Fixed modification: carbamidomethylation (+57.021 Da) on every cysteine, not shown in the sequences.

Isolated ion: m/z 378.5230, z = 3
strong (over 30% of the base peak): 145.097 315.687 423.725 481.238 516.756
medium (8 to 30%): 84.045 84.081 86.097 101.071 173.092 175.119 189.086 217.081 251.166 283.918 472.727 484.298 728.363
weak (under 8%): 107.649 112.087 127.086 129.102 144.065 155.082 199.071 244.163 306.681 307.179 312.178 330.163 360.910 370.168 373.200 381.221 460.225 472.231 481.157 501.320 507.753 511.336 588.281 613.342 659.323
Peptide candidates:
1. TADTDEGLRR, very strong, 99%
Mods: none | Formula: C44H76N16O19 | Calculated monoisotopic mass: 1132.5473 Da | Error: -0.1 ppm | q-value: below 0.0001 | Protein: acetyl-CoA C-acetyltransferase (BATR1942_10390, A0ABM5LYN8) | Residues: 213-222
Peaks accounted for:
y1 175.12
y4 501.32
y4++ 251.17
y5++ 315.69
y6++ 373.20
y7++ 423.73
y8++ 481.24
y9++ 516.76
b2 173.09
y4-NH3 484.30
y5-NH3 613.34
y5-H2O++ 306.68
y6-NH3 728.36
y8-H2O++ 472.23
y8-NH3++ 472.73
y9-H2O++ 507.75
b2-H2O 155.08
a2 145.10
int(DT-CO) 189.09
int(DT-H2O) 199.07
int(DT) 217.08
imm E-H2O 84.05
imm L/I 86.10
imm R-NH3 112.09

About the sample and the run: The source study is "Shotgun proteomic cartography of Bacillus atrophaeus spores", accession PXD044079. The sample analysed here came from Bacillus atrophaeus ATCC 9372. Sample details: strain: ATCC 9372; material: spores; extract: SDS-PAGE single band, trypsin digest. enzyme=trypsin. Instrument of acquisition: Q Exactive HF.